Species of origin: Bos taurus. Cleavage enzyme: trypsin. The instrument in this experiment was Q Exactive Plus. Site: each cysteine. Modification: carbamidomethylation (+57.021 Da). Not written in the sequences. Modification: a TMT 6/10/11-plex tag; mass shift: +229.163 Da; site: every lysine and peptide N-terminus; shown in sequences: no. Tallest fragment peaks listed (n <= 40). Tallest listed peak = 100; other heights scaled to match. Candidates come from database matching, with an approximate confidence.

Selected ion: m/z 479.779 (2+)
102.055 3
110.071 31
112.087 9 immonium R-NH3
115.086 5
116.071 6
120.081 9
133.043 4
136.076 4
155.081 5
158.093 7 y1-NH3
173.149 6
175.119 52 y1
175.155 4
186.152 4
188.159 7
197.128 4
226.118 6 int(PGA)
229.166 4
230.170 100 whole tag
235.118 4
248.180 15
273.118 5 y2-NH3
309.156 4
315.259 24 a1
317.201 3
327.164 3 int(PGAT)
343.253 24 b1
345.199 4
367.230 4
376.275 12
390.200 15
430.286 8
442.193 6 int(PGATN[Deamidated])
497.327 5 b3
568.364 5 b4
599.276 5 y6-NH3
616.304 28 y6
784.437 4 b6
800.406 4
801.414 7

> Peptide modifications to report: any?
Yes, it has deamidation on N6.

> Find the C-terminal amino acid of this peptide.
R (arginine).

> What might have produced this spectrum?
IPGATN[Deamidated]R
Chance of being right: 95%

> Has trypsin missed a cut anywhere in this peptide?
The peptide contains none.